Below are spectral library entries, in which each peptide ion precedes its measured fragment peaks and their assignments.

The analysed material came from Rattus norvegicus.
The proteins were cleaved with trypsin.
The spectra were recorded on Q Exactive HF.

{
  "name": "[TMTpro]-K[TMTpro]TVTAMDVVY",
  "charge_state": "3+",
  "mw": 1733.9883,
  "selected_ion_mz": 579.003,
  "peakList": {"110.071": 3.6, "120.081": 13.2, "136.076": [6.8, "immonium Y"], "165.055": 5.1, "182.081": [7.5, "y1"], "191.118": 6.5, "215.139": 1.1, "219.113": 20.5, "219.149": 4.1, "230.170": 3.2, "233.165": 4.4, "247.075": [1.6, "int(MD)"], "247.144": 2.9, "261.160": 2.1, "273.160": 3.1, "281.150": [3.7, "y2"], "305.214": [2.4, "whole tag"], "318.181": 9.9, "323.225": 1.6, "340.895": 1.8, "369.262": [1.4, "b1(2+)"], "388.288": 1.3, "434.258": 1.1, "437.254": 1.6, "450.317": 1.3, "451.320": 12.6, "455.322": 2.6, "465.249": 1.3, "562.352": 4.2, "633.353": 4.5, "692.444": 2.0, "693.446": 13.0, "704.389": 5.3, "719.426": 3.3, "734.419": 1.1, "775.426": 2.4, "776.430": 4.5, "832.509": 1.2, "838.564": [3.3, "b2"], "839.509": 1.1, "840.514": 10.8, "937.632": [7.5, "b3"], "939.584": 1.1, "1020.671": [4.1, "b4-H2O"], "1038.680": [10.9, "b4"], "1081.722": [2.1, "a5"], "1091.707": [2.2, "b5-H2O"], "1108.622": 2.6, "1109.717": [20.6, "b5"], "1194.646": 8.4, "1199.662": 18.6, "1212.764": [1.5, "a6"], "1236.678": 3.4, "1240.757": [6.9, "b6"], "1283.801": 1.7, "1297.728": 2.2, "1355.784": [100.0, "b7"], "1418.784": 1.8, "1426.859": [3.0, "a8"], "1435.789": 1.2, "1454.853": [5.5, "b8"]}
}
Confidence: 0.99